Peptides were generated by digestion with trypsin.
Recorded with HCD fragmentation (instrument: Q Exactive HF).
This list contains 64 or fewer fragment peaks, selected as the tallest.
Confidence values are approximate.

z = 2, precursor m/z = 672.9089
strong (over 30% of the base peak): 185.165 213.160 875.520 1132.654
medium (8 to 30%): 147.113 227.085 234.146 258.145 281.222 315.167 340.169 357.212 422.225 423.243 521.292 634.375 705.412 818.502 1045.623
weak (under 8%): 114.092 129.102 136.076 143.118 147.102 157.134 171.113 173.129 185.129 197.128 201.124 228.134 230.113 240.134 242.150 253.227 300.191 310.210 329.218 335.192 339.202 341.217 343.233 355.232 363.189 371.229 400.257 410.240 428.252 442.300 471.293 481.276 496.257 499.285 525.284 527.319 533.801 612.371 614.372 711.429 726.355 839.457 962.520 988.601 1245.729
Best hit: VLSGLGIAIVSTSK 99%
PTMs: none
Chemical formula: C60H109N15O19
Calculated monoisotopic mass: 1343.8024 Da
Bond coverage: 13 of 13
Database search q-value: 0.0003
Stretches of unproven order: none
Peak identities:
185.17: a2
1132.65: y12
213.16: b2
875.52: y9
705.41: y7
422.23: y4
521.29: y5
258.15: LSG internal
1045.62: y11
634.38: y6
357.21: b4
315.17: SGLG internal
818.50: y8
147.11: y1
234.15: y2
335.19: y3
129.10: y1-H2O
201.12: LS internal
240.13: LSG-H2O internal
242.15: GIA internal
339.20: b4-H2O
143.12: GL-CO internal
988.60: y10
300.19: b3
171.11: GL internal
371.23: LSGL internal
173.13: LS-CO internal
711.43: b8
185.13: IA internal
228.13: GLG internal
614.37: y13-H2O++
329.22: a4
355.23: LGIA internal
341.22: GLGI internal
1245.73: y13
527.32: b6
157.13: IA-CO internal